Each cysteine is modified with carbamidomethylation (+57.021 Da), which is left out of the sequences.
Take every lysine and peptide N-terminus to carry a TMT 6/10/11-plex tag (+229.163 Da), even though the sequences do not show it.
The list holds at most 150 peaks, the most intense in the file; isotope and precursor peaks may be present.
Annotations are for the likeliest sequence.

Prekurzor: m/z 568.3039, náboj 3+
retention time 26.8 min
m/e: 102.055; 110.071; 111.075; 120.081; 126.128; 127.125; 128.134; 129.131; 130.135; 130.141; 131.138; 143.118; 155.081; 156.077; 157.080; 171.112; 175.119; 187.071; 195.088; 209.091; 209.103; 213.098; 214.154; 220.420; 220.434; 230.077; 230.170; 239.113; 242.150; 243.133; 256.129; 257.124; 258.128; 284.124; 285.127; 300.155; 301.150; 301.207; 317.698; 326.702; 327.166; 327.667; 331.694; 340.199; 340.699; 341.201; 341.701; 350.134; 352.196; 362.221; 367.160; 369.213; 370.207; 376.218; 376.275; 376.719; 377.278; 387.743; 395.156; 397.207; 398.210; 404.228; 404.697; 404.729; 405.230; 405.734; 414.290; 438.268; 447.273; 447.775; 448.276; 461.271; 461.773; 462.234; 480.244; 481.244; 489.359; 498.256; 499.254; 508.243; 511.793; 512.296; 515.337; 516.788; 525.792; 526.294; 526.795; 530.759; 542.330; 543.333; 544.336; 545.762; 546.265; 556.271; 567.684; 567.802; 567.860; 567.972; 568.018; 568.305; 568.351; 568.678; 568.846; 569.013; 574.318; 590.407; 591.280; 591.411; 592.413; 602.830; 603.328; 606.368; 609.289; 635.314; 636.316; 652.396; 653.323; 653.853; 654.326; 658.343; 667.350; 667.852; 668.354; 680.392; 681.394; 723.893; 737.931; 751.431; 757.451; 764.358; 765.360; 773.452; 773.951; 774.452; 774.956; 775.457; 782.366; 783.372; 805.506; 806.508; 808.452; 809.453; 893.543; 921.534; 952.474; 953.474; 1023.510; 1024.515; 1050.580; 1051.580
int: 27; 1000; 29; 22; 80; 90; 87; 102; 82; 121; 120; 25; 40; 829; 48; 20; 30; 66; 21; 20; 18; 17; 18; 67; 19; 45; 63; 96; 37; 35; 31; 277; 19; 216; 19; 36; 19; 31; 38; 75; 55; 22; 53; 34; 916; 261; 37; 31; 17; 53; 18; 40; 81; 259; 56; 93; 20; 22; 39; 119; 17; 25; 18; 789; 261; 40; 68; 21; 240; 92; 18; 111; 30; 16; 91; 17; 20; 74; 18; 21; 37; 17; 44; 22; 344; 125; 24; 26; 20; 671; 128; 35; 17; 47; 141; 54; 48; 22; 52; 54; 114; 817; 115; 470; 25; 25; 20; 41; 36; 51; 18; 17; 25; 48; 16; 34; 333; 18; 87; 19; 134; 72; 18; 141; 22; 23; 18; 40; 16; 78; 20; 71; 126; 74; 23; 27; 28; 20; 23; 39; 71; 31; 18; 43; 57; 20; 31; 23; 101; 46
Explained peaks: y1 +H 156.077; y2 +T 257.124; y3 +L 370.207; y5 +GE 556.271; y6 +P 653.323; y6²⁺ 327.166; y7 +E 782.366; y9 +GI 952.474; y10 +A 1023.510; b1 +A 301.207; b2 +L 414.290; b3 +E 543.333; b4 +H 680.392; b4²⁺ 340.699; b5 +A 751.431; b5²⁺ 376.218; b6 +G 808.452; b6²⁺ 404.729; b7 +I 921.534; b7²⁺ 461.271; b8 +E 1050.580; b8²⁺ 525.792; b9²⁺ +P 574.318; b10²⁺ +G 602.830; b11²⁺ +E 667.350; b12²⁺ +L 723.893; y2-H2O 239.113; y3-H2O 352.196; y6-H2O 635.314; y7-H2O 764.358; b4-H2O²⁺ 331.694; b8-H2O²⁺ 516.788; b11-H2O²⁺ 658.343; a3 515.337; a4 652.396; a7 893.543; precursor³⁺ 568.305; int(GI-CO) 143.118; int(PG) 155.081; int(GI) 171.112; int(GE) 187.071; int(HA) 209.103; int(AGI) 242.150; int(LE) 243.133; int(EPG) 284.124; int(GIE) 300.155; int(GIEP) 397.207; int(PGELT) 498.256; imm E 102.055; imm H 110.071; cleaved tag 230.170; tag reporter 126.128; tag reporter 127.125; tag reporter 128.134; tag reporter 129.131; tag reporter 130.135; tag reporter 130.141; tag reporter 131.138; imm H isotope 111.075; y1 isotope 157.080; y2 isotope 258.128; int(EPG) isotope 285.127; y6²⁺ isotope 327.667; b4²⁺ isotope 341.201; b4²⁺ 2nd isotope 341.701; b5²⁺ isotope 376.719; int(GIEP) isotope 398.210; b6²⁺ isotope 405.230; b6²⁺ 2nd isotope 405.734; b7²⁺ isotope 461.773; b8²⁺ isotope 526.294; b8²⁺ 2nd isotope 526.795; b3 isotope 544.336; b10²⁺ isotope 603.328; y6-H2O isotope 636.316; y6 isotope 654.326; b11²⁺ isotope 667.852; b11²⁺ 2nd isotope 668.354; b4 isotope 681.394; y7-H2O isotope 765.360; y7 isotope 783.372; b6 isotope 809.453; y9 isotope 953.474; y10 isotope 1024.515; b8 isotope 1051.580
Best candidate: ALEHAGIEPGELTH (confidence 99%)
Elemental formula: C72[13C]4H120N19[15N]O24
Calculated mass: 1701.8889 Da
Error: +0.6 ppm
Matched intensity: 72%
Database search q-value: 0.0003
Taxon: Oceanidesulfovibrio marinus
Neutral mass: 1701.890 Da
Cleavage: one end was not made by the enzyme

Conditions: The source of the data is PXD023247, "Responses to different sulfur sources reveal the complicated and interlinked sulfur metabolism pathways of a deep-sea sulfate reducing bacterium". Sample organism: Oceanidesulfovibrio marinus. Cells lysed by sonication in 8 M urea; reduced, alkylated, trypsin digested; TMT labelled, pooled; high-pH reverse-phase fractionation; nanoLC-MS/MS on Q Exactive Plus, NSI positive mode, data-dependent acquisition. Digestion was done with trypsin. Precursors were fragmented using HCD; instrument: Q Exactive Plus.